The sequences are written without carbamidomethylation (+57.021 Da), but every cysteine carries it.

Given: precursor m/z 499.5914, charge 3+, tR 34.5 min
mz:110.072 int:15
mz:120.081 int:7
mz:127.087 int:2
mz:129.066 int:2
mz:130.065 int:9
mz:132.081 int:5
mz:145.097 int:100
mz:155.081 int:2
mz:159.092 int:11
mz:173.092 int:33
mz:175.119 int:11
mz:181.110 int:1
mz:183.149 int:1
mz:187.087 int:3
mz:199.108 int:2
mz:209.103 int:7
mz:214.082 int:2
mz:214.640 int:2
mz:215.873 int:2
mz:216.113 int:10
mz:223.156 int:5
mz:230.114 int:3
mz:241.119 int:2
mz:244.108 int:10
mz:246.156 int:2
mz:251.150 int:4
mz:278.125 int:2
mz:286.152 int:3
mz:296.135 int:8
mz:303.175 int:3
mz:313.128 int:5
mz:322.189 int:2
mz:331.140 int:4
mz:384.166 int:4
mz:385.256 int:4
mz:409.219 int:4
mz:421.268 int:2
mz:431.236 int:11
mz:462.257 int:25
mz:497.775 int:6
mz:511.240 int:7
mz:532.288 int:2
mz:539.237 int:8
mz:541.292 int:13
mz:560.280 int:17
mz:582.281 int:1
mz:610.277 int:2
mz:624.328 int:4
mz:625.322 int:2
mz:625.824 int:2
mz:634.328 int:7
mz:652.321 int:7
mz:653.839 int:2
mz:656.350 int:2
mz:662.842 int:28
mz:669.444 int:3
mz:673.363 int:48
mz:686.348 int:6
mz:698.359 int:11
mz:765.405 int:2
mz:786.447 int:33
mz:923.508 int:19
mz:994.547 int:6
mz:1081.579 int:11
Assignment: TAGWSAHILEQQR
Confidence: confident, 99%
Modified residues: none | Monoisotopic mass: 1495.7532 Da | Precursor error: -0.5 ppm | Intensity explained: 84% | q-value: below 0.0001 | Species: Frankia alni | Stretches of unproven order: none
Annotated peaks: 110.072 = H immonium, 129.066 = internal AG, 145.097 = a(2), 155.081 = b(2)-H2O, 159.092 = W immonium, 173.092 = b(2), 175.119 = y(1), 181.110 = internal AH-CO, 209.103 = internal AH, 216.113 = internal GW-CO, 223.156 = internal HI-CO, 230.114 = b(3), 244.108 = internal GW, 251.150 = internal HI, 278.125 = internal SAH-H2O, 286.152 = y(2)-NH3, 296.135 = internal SAH, 303.175 = y(2), 313.128 = internal GWS-H2O, 322.189 = internal AHI, 331.140 = internal GWS, 409.219 = internal SAHI, 431.236 = y(3), 462.257 = y(7) 2+, 497.775 = y(8) 2+, 532.288 = y(9)-H2O 2+, 541.292 = y(9) 2+, 560.280 = y(4), 625.322 = y(10)-H2O 2+, 625.824 = y(10)-NH3 2+, 634.328 = y(10) 2+, 653.839 = y(11)-H2O 2+, 662.842 = y(11) 2+, 673.363 = y(5), 698.359 = y(12) 2+, 786.447 = y(6), 923.508 = y(7), 994.547 = y(8), 1081.579 = y(9)

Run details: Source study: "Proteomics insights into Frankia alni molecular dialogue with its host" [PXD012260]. The sample analysed here came from Frankia alni ACN14a. Conditions of this sample: strain: ACN14a. The peptides result from digestion with trypsin. Spectrometer: Q Exactive.